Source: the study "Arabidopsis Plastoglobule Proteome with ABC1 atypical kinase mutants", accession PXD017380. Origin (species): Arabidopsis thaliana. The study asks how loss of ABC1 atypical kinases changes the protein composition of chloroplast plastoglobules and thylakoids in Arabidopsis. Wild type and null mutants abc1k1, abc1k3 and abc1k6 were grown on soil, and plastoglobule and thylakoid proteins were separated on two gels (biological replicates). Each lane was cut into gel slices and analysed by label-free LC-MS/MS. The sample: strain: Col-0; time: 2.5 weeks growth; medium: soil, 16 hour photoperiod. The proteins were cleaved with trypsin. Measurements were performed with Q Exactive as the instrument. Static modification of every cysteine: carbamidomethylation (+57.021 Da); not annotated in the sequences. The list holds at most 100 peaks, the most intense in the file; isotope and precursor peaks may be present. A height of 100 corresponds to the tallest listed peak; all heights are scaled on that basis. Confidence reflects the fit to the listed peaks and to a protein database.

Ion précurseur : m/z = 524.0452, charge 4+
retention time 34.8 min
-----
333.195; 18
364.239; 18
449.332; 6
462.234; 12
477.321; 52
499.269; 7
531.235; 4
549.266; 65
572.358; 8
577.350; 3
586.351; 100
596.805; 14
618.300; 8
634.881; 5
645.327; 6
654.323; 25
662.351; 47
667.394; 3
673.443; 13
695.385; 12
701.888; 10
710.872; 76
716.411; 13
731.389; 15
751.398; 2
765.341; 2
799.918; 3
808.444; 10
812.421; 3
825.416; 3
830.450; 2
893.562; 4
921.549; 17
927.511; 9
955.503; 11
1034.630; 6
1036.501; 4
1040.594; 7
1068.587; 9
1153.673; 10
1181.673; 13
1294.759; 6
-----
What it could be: {"HLLLPVIDRNPYLSEGTR": "almost certain, 99%"}
Modified residues: none | Formula: C94H153N27O27 | Precursor mass error: +4.2 ppm | Matched intensity: 74% | Bonds covered: 12 of 17 | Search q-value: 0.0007 | Residues whose order the peaks leave open: H1-L3, P5-V6, G16-R18
Peak assignments: y3 = 333.195, b3 = 364.239, y4 = 462.234, b4 = 477.321, y5 = 549.266, b10-18^2 = 577.350, b10^2 = 586.351, y10^2 = 596.805, b11^2 = 634.881, y6-17 = 645.327, y11^2 = 654.323, y6 = 662.351, b6 = 673.443, PVIDRN internal = 695.385, y12^2 = 710.872, b12^2 = 716.411, y13-18^2 = 751.398, y14-18^2 = 799.918, y7 = 825.416, y9 = 1036.501